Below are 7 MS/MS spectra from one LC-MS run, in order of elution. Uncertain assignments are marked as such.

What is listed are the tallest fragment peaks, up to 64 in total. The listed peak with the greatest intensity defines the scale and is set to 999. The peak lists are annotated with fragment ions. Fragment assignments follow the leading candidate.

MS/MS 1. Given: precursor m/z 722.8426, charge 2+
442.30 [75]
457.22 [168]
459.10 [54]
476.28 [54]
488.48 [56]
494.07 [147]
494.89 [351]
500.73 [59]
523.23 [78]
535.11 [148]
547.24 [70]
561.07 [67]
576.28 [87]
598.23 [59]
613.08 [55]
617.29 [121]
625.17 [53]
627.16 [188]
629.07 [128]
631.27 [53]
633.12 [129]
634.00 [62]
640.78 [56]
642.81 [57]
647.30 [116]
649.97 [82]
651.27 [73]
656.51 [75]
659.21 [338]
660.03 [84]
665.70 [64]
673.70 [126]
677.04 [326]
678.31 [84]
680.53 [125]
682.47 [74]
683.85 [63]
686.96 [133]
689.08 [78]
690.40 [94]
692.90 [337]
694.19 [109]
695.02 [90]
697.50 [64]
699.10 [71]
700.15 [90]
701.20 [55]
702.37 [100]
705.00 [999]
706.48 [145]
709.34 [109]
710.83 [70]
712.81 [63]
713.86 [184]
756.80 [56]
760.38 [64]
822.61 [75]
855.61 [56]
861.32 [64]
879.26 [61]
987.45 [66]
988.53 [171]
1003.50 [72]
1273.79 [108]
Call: not identified

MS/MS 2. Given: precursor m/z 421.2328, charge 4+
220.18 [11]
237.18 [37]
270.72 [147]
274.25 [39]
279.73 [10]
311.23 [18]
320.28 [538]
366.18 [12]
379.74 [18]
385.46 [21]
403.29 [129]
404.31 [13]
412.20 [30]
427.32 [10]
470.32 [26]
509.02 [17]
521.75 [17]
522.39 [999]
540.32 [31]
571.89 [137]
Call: unidentified

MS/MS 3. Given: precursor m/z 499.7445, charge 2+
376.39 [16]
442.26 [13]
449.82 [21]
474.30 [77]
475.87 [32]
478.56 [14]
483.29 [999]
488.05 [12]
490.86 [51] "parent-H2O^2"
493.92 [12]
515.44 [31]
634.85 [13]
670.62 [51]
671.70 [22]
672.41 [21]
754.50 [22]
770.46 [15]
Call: [Acetyl]-WVQGHSSR - more likely than not, 65%

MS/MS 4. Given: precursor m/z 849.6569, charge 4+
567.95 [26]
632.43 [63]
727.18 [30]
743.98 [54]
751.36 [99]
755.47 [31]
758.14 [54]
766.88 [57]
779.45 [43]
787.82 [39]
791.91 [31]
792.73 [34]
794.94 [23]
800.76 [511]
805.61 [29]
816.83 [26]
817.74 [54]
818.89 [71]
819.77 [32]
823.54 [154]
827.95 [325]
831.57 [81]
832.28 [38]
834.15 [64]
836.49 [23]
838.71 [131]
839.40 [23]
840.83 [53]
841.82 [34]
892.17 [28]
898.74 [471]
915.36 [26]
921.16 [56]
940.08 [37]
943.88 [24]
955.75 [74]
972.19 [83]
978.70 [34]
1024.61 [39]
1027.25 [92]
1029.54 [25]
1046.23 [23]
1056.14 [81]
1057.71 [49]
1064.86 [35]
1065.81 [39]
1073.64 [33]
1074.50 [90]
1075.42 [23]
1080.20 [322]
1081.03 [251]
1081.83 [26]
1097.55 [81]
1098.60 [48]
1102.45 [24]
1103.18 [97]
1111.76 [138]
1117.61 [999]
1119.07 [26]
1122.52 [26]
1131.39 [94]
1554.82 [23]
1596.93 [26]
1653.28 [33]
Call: unassigned

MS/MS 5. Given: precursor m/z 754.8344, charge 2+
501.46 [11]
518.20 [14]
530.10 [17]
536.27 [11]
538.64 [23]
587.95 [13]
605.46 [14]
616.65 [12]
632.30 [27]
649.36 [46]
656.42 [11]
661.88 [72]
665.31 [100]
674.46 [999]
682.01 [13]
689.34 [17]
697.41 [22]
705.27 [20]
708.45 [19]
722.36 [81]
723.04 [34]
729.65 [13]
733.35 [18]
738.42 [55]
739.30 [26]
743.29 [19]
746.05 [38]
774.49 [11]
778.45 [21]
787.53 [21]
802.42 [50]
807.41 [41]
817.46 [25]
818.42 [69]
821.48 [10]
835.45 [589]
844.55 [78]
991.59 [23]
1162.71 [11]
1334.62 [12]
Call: no confident match

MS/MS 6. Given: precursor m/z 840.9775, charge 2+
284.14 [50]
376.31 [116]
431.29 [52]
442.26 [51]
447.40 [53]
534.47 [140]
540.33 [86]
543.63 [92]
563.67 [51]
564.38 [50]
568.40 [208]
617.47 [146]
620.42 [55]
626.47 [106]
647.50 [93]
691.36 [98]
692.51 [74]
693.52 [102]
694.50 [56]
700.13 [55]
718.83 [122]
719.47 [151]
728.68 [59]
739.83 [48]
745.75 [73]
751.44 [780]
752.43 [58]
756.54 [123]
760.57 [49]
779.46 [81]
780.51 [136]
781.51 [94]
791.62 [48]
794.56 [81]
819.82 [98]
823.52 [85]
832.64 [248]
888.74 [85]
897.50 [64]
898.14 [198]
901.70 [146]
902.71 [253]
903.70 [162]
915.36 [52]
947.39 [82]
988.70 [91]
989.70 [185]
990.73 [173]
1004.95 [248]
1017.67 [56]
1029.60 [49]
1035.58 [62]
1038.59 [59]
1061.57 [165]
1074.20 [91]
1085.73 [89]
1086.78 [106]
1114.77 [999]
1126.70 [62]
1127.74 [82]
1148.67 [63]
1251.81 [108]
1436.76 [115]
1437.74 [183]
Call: none found

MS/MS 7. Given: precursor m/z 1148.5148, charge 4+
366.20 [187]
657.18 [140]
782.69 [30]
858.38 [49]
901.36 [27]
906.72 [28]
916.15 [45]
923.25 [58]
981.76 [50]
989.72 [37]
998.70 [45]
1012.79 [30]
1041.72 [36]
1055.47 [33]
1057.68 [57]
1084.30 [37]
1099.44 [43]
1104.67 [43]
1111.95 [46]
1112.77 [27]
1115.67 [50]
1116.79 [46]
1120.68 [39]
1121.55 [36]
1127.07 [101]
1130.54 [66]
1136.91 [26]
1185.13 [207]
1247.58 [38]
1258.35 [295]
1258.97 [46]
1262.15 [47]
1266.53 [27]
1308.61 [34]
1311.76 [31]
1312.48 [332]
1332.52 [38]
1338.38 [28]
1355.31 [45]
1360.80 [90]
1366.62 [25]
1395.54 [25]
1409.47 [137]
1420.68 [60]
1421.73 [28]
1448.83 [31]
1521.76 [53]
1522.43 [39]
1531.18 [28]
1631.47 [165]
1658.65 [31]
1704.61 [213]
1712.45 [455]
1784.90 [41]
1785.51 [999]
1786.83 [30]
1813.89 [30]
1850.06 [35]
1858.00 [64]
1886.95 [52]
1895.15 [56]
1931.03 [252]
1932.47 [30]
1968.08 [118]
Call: unidentified

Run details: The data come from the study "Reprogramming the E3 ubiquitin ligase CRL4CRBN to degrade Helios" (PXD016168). The sample was sourced from Homo sapiens. Sample details: run type: fraction series; strain: Jurkat; material: cells; health: T-cell acute lymphoblastic leukemia cell line; time: 4 hours; tmt channels: vehicle (DMSO) x3, ALV1 1 µM, ALV2 1 µM; fraction: 17. Enzyme: trypsin. MS instrument: Orbitrap Fusion Lumos | fragmentation: CID. Fragment tolerance: 0.5 m/z.